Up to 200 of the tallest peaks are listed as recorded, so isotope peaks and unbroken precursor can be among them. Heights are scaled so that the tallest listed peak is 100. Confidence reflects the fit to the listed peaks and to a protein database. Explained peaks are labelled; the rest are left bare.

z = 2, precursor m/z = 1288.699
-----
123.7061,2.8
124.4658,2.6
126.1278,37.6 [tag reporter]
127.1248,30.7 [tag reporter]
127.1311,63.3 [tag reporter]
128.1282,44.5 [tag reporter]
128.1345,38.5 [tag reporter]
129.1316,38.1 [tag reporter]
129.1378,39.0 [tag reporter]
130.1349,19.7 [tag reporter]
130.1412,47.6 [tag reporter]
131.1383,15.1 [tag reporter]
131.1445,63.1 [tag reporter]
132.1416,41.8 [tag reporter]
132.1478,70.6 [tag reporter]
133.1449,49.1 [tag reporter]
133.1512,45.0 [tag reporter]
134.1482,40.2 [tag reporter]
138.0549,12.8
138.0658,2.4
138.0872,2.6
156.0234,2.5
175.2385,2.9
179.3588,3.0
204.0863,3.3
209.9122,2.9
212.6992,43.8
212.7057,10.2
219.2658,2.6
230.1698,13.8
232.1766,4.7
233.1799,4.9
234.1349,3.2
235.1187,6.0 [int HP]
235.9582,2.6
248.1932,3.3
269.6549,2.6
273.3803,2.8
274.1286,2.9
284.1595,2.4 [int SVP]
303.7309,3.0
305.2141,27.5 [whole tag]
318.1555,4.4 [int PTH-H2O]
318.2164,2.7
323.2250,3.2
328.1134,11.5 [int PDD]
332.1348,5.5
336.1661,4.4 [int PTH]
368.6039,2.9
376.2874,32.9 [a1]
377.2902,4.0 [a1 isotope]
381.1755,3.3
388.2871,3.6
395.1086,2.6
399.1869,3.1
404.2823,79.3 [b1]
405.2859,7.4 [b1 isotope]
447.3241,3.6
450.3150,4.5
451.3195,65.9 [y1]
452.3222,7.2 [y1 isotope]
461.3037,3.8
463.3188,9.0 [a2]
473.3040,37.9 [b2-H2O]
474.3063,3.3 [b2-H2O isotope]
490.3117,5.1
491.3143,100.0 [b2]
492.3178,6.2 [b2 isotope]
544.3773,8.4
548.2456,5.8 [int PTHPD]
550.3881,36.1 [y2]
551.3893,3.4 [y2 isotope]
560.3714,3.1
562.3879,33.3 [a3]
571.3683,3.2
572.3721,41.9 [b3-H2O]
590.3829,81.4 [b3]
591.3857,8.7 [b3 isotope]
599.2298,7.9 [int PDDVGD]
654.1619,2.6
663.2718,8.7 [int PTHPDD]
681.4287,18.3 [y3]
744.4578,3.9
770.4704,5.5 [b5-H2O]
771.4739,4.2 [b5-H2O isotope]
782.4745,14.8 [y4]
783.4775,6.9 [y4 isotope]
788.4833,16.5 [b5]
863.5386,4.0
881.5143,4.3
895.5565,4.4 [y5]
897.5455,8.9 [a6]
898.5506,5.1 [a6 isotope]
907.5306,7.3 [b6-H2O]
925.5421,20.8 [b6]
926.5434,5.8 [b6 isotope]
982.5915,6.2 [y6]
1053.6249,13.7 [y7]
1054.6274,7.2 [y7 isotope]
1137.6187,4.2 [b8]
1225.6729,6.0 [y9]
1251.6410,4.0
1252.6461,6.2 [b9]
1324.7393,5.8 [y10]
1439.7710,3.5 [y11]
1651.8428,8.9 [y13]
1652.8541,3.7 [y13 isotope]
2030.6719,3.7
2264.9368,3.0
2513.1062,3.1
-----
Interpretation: (+304.21)-VSVPTHPDDVGDASLTMVK(+304.21)
Certainty: very high
Other contenders: nothing close
Molecular formula: C100[13C]14H188N24[15N]4O36S
Protein's organism: Rattus norvegicus

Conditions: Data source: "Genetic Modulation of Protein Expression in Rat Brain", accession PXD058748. The sample under study is from Rattus norvegicus. Sample details: material: whole brain. Proteins were subjected to digestion with trypsin. Peptides were fragmented with HCD and the spectra were recorded on Orbitrap Fusion.